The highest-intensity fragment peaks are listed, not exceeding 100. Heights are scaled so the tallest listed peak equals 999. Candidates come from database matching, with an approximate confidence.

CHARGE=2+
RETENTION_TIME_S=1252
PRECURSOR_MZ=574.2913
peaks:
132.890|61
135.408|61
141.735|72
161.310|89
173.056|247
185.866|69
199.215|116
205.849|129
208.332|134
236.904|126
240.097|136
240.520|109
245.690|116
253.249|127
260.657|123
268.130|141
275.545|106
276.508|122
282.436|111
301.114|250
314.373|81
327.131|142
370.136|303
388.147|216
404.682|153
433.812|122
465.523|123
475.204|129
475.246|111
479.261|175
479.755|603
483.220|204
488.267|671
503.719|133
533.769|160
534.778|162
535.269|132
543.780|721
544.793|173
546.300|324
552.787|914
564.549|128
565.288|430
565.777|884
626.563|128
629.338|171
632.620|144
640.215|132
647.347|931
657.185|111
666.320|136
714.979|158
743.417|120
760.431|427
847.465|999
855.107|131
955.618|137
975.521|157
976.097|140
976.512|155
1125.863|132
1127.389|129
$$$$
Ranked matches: {"(+43.01)-EQSLTNREK": "very likely"}
Mass error: +4.5 ppm | Cleavages seen: 5 of 8 | From protein: Ribonuclease Y (rny, Q3ZW82) | Protein positions: 123-131 | Taxon: Dehalococcoides mccartyi | Order not shown by the fragments: N6-K9
Fragment assignments:
  847.465 y7
  647.347 y5
  565.777 prec-17(2+)
  488.267 y8(2+)
  479.755 y8-17(2+)
  565.288 prec-18(2+)
  760.431 y6
  546.300 y4
  370.136 b3-18
  301.114 b2
  173.056 b1
  388.147 b3
  483.220 b4-18
  479.261 y8-18(2+)
  629.338 y5-18
  975.521 y8

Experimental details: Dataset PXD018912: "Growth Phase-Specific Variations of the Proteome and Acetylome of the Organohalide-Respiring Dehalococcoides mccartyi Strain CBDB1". Biological source: Dehalococcoides mccartyi CBDB1. Urea lysis with freeze/thaw and sonication, DTT/IAA, trypsin digestion, C18 desalting; acetyl-lysine peptides enriched with PTMScan antibody beads; nanoLC C18 100 min gradient, Orbitrap Fusion or Q Exactive HF, HCD data-dependent acquisition. Recorded for this sample: strain: CBDB1; material: cells; medium: carbonate-buffered synthetic medium with acetate, hydrogen and 1,2,3-trichlorobenzene. Digestion was done with trypsin.